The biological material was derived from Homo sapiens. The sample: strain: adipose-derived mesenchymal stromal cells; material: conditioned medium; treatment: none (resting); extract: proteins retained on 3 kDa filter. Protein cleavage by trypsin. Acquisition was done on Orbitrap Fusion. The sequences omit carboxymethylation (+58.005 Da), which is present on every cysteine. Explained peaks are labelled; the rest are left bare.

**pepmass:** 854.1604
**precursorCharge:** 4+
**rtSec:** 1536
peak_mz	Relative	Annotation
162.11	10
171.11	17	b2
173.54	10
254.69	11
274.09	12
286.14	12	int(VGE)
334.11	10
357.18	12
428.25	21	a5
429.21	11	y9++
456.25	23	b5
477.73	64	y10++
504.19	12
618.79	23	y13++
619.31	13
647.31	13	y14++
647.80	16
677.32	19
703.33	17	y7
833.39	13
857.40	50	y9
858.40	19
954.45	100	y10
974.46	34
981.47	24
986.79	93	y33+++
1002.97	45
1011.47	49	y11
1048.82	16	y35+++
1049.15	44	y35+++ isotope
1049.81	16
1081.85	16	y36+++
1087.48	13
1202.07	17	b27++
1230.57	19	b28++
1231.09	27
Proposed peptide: GLVGEPGPAGSKGESGNKGEPGSAGPQGPPGPSGEEGK
Confidence: 0.60